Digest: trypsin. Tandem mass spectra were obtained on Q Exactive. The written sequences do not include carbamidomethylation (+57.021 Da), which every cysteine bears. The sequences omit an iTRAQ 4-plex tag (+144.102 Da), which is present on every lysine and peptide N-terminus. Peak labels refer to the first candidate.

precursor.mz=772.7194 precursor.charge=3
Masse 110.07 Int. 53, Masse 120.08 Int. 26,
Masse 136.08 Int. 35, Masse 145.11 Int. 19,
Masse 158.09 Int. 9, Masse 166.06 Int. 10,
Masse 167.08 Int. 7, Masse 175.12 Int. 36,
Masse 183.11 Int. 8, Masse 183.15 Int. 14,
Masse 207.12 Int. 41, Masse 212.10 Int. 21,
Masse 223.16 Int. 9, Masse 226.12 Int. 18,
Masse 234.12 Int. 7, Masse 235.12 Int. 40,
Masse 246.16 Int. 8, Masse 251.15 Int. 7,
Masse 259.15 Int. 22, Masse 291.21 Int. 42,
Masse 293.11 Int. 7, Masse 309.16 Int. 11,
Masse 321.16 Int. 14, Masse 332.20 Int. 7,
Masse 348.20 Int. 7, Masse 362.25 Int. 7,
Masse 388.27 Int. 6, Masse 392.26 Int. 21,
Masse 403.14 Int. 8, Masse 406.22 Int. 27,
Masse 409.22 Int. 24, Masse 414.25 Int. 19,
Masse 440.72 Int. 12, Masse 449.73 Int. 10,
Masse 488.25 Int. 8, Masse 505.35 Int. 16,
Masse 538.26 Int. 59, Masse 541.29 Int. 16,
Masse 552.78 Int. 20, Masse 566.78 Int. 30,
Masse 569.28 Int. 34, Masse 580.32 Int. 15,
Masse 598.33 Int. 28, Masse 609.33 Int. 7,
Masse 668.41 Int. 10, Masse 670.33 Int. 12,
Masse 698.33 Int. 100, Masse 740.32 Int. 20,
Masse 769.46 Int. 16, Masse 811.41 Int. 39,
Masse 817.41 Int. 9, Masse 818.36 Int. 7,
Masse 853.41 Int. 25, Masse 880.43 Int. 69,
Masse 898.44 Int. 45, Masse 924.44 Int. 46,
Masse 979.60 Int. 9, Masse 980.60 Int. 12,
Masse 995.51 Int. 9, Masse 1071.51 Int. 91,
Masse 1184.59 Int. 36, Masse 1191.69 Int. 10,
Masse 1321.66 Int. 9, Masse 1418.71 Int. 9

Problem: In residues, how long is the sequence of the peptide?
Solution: 18 residues.

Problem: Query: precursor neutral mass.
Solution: Neutral mass: 2315.136 Da; formula: (m/z − 1.00728) × 3.

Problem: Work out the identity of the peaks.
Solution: y1 +R 175.12; y3 +AY 409.22; y4 +E 538.26; y6 +SD 740.32; y7 +L 853.41; y8 +A 924.44; y9 +F 1071.51; y10 +I 1184.59; y11 +H 1321.66; y12 +P 1418.71; b1 +N 259.15; b2 +F 406.22; b3 +Y 569.28; b4 +E 698.33; b5 +L 811.41; b6 +S 898.44; b8++ +PH 566.78; y1-NH3 158.09; y2-NH3 321.16; b6-H2O 880.43; a3 541.29; a4 670.33; int(PH-CO) 207.12; int(HI-CO) 223.16; int(PH) 235.12; int(HI) 251.15; int(YE) 293.11; int(IFA) 332.20; int(PHI) 348.20; int(SDEA) 403.14; immonium H 110.07; immonium F 120.08; immonium Y 136.08; intact tag 145.11

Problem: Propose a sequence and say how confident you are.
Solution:
* NFYELSPHIFALSDEAYR (99%)

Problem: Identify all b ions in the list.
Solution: b1, b2, b3, b4, b5, b6 and b8.

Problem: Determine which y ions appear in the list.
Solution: y1, y3, y4, y6, y7, y8, y9, y10, y11 and y12.

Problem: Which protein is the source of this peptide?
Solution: Unconventional myosin-Ib (Myo1b, P46735), residues 76 to 93.